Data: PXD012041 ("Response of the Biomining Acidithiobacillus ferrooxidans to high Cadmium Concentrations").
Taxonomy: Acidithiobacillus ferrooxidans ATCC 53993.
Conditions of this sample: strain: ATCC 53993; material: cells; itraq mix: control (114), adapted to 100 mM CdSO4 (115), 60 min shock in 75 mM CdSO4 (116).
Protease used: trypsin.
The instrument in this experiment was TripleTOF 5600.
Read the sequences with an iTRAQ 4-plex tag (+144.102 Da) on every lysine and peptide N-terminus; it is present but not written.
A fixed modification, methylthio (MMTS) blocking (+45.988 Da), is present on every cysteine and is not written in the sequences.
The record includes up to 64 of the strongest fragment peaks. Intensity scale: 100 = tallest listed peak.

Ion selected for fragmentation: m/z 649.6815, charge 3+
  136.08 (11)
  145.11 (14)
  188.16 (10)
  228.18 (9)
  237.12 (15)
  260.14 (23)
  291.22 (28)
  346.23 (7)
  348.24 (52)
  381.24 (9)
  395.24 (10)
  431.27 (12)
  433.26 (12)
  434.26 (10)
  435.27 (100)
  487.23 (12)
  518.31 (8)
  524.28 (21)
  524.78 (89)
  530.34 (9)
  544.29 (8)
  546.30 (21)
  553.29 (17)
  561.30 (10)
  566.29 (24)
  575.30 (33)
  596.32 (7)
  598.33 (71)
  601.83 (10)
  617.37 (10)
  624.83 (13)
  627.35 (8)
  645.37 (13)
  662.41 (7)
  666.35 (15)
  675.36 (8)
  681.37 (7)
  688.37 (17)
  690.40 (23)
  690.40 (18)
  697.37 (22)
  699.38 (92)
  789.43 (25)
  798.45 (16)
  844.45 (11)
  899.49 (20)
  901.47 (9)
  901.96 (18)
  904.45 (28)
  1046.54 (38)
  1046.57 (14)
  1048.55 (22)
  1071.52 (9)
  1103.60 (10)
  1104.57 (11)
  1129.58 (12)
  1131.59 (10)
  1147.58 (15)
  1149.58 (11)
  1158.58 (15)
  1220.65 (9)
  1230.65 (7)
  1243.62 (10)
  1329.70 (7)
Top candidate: DTGKVSGDTVTYSGK (confident, 99%)
Modifications: only the fixed ones
Calculated mass: 1946.0322 Da
Precursor error: -4.9 ppm
Bonds covered: 10 of 14
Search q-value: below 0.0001
Measured neutral mass: 1946.023 Da
Stretches of unproven order: T2-K4, G7-D8, G14-K15
Assignments:
* 260.14 = b1
* 348.24 = y2
* 395.24 = b5 2+
* 435.27 = y3
* 524.78 = b8 2+
* 530.34 = int. TGKV
* 566.29 = b9-H2O 2+
* 575.30 = b9 2+
* 598.33 = y4
* 624.83 = b10 2+
* 662.41 = a4
* 666.35 = b11-H2O 2+
* 675.36 = b11 2+
* 681.37 = y5-H2O
* 690.40 = b4
* 699.38 = y5
* 798.45 = y6
* 844.45 = y14 2+
* 899.49 = y7
* 1048.55 = b8
* 1071.52 = y9
* 1131.59 = b9-H2O
* 1149.58 = b9
* 1158.58 = y10
* 1230.65 = b10-H2O